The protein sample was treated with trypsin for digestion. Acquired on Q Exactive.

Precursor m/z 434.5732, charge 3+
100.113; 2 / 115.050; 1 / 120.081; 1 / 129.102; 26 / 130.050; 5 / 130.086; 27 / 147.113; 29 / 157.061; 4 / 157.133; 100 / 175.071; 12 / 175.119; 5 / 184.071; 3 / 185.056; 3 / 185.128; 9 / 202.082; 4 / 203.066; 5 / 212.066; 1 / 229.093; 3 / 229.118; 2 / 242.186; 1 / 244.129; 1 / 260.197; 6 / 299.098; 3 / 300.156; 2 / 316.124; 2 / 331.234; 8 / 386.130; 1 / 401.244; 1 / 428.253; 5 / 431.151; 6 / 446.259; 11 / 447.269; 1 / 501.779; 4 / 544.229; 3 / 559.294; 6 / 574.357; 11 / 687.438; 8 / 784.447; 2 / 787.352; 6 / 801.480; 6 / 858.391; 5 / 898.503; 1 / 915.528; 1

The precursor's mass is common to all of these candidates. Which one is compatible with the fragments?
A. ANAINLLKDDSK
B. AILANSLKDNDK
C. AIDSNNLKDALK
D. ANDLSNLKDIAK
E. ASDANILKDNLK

C (AIDSNNLKDALK).

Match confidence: confident
Assignments:
147.113,y1
260.197,y2
331.234,y3
446.259,y4
574.357,y5
687.438,y6
801.480,y7
401.244,y7 2+
915.528,y8
501.779,y9 2+
559.294,y10 2+
185.128,b2
300.156,b3
129.102,y1-H2O
130.086,y1-NH3
242.186,y2-H2O
428.253,y4-H2O
784.447,y7-NH3
898.503,y8-NH3
157.133,a2
175.071,internal DS-CO
184.071,internal SN-H2O
185.056,internal DS-H2O
202.082,internal SN
203.066,internal DS
229.093,internal NN
229.118,internal ID
244.129,internal KD
316.124,internal SNN
431.151,internal DSNN